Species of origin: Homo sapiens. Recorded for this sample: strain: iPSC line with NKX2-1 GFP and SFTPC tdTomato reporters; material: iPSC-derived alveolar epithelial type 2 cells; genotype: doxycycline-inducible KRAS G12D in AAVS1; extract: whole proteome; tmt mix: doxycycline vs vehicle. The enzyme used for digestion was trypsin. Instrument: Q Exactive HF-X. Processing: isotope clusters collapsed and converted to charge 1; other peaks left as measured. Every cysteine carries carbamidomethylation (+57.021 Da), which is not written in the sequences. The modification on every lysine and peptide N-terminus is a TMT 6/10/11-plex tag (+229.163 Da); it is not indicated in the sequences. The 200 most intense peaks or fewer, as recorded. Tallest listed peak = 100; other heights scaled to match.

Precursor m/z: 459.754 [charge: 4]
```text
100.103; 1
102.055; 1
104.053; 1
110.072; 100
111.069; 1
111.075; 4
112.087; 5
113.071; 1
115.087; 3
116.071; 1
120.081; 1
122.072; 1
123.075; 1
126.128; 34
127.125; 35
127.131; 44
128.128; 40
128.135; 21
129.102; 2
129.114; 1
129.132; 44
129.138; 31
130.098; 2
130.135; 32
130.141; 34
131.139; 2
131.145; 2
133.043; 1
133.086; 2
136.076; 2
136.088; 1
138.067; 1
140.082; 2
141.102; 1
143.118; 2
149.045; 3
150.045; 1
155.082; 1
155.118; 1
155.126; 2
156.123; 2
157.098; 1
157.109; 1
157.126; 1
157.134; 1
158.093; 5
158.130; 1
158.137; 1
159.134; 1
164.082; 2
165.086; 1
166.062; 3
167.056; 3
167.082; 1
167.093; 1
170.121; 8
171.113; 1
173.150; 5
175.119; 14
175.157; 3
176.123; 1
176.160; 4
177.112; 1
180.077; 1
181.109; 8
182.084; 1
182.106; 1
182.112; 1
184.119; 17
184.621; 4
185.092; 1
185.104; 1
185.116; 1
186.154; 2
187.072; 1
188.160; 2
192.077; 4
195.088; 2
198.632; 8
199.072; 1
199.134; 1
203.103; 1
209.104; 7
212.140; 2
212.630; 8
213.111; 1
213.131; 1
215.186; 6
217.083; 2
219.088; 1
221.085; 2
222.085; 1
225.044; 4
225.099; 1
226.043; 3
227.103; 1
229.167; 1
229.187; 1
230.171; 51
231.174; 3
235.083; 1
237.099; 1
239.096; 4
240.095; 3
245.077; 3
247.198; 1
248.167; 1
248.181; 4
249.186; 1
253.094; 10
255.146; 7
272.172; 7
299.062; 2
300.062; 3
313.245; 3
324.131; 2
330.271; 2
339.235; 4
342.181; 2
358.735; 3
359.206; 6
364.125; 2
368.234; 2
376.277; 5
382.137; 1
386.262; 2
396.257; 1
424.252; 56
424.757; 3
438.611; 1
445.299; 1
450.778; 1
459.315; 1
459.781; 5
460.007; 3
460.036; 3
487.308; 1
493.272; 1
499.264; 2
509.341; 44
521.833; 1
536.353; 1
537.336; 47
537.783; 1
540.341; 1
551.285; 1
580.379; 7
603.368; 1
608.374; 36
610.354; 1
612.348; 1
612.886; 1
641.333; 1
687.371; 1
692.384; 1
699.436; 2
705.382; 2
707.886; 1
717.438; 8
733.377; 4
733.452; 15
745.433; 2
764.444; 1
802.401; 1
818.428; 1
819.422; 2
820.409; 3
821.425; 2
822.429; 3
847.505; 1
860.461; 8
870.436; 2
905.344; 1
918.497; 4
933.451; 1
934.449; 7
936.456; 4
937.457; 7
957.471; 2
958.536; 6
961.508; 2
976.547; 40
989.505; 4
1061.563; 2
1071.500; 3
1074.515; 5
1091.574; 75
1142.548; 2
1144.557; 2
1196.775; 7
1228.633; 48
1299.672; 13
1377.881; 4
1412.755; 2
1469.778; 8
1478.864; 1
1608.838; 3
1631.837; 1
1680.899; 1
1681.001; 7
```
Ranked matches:
  HGLAHDEMKSPR, probability 0.99
Chemical formula: C73[13C]8H132N22[15N]2O22S; Calculated mass: 1834.9878 Da; Matched intensity: 80%; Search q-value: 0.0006; Source protein: Thyroid hormone receptor-associated protein 3 (THRAP3, Q9Y2W1); Taxon: Homo sapiens; Order not shown by the fragments: none
Peak assignments: 175.119: y1+, 272.172: y2+, 359.206: y3+, 358.735: y4++, 847.505: y5+, 976.547: y6+, 1091.574: y7+, 1228.633: y8+, 1299.672: y9+, 1412.755: y10+, 1469.778: y11+, 184.119: b1++, 424.252: b2+, 212.630: b2++, 537.336: b3+, 608.374: b4+, 745.433: b5+, 860.461: b6+, 989.505: b7+, 493.272: b9+++, 157.109: y1-H2O+, 158.093: y1-NH3+, 255.146: y2-NH3+, 342.181: y3-NH3+, 699.436: y4-NH3+, 958.536: y6-H2O+, 537.783: y7-NH3++, 641.333: y9-H2O++, 339.235: a1+, 396.257: a2+, 509.341: a3+, 580.379: a4+, 717.438: a5+, 961.508: a7+, 143.118: internal GL-CO, 157.098: internal SP-CO, 167.082: internal SP-H2O, 171.113: internal GL, 181.109: internal AH-CO, 185.092: internal SP, 209.104: internal AH, 217.083: internal DE-CO, 225.099: internal HD-CO, 245.077: internal DE, 253.094: internal HD, 324.131: internal AHD, 364.125: internal HDE-H2O, 382.137: internal HDE, 445.299: internal KS, 705.382: internal EMKS, 733.377: internal DEMK, 102.055: Imm-E, 104.053: Imm-M, 110.072: Imm-H, 112.087: Imm-R-NH3, 129.114: Imm-R, 230.171: tag ion, 126.128: tag reporter, 127.125: tag reporter, 127.131: tag reporter, 128.128: tag reporter, 128.135: tag reporter, 129.132: tag reporter, 129.138: tag reporter, 130.135: tag reporter, 130.141: tag reporter, 131.139: tag reporter, 131.145: tag reporter, 111.075: Imm-H 13C, 176.123: y1+ 13C, 182.112: internal AH-CO 13C, 184.621: b1++ 13C, 213.131: b2++ 13C, 231.174: tag ion 13C